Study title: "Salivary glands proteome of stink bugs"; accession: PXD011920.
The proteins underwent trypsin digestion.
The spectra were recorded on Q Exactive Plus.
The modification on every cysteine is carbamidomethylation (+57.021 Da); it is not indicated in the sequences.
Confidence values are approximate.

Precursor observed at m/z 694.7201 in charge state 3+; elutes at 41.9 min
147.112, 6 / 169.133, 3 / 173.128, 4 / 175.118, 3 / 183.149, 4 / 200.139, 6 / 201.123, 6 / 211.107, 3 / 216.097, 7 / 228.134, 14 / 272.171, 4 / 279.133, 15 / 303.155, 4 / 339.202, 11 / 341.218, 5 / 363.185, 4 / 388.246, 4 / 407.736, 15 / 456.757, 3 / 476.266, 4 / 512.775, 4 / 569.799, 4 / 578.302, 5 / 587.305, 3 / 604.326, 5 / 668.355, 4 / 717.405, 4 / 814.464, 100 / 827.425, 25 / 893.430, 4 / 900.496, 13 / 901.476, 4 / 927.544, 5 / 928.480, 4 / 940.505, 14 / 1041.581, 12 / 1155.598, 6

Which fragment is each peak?
147.11 [y1 +K], 363.19 [y3 +SE], 476.27 [y4 +L], 604.33 [y5 +Q], 717.41 [y6 +L], 814.46 [y7 +P], 407.74 [y7²⁺], 927.54 [y8 +I], 1041.58 [y9 +N], 228.13 [b2 +LN], 341.22 [b3 +L], 827.43 [b7], 940.51 [b8 +I], 1155.60 [b10 +TN], 578.30 [b10²⁺], 587.31 [y5-NH3], 211.11 [b2-NH3], 512.78 [b9-NH3²⁺], 200.14 [a2], 173.13 [internal LS-CO], 201.12 [internal LS], 216.10 [internal TN], 339.20 [internal PLQ], 668.36 [internal PLQLSE]

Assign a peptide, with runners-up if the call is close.
LNLKDENITNIPLQLSEK
ID confidence: 0.99

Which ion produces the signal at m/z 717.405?
For m/z 717.405, the assignment is y6: the last 6 residues (LQLSEK), charge 1+.

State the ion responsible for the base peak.
m/z 814.464 = y7; the last 7 residues (PLQLSEK), charge 1+.

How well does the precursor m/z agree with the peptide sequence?
Calculated m/z 694.7196 implies an error of +0.8 ppm.

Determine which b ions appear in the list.
b2, b3, b7, b8 and b10.